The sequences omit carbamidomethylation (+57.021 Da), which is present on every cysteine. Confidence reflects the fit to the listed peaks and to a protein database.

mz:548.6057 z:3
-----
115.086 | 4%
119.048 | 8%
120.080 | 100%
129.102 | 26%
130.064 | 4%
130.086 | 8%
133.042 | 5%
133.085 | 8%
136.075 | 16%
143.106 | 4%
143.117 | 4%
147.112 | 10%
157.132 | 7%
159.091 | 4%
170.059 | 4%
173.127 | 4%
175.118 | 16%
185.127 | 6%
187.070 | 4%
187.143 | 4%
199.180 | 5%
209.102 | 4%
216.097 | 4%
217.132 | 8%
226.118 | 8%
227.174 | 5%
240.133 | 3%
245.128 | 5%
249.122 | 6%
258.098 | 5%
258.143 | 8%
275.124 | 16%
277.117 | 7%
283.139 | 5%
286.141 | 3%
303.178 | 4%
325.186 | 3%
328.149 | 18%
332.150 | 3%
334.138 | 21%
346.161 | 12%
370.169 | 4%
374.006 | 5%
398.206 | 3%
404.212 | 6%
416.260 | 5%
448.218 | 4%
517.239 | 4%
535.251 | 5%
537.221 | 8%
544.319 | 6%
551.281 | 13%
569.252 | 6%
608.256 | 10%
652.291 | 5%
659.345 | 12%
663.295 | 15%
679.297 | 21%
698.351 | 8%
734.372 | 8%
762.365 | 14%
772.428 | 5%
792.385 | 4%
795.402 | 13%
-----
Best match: DGKFSISNPFFGAEK - confident, 99%
PTMs: none
Chemical formula: C76H110N18O23
Monoisotopic mass: 1642.7991 Da
Matched intensity: 37%
Bonds covered: 7 of 14
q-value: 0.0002
Species: Nitrospira moscoviensis
Order taken from the database: D1-F4, I6-N8, G12-E14
Marked peaks: 120.080: imm(F), 129.102: y1-H2O, 551.281: y5, 795.402: y7, 147.112: y1, 130.086: y1-NH3, 258.143: y2-H2O, 698.351: y6, 404.212: y4, 535.251: b5, 283.139: b3-H2O, 216.097: b4-NH3 2+, 448.218: b4, 517.239: b5-H2O, 398.206: y7 2+

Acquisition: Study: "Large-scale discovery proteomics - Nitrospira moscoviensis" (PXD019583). The sample comes from Nitrospira moscoviensis. Experimental condition: run type: fraction series; strain: M-1; genome: NZ_CP011801.1; material: cells; medium: NOB mineral salts medium with nitrite; setting: membrane bioreactor, steady state; extract: soluble protein fraction, high pH reversed-phase fractionated; fraction: high pH fraction 6. Proteins were proteolysed with trypsin. Measured on Q Exactive.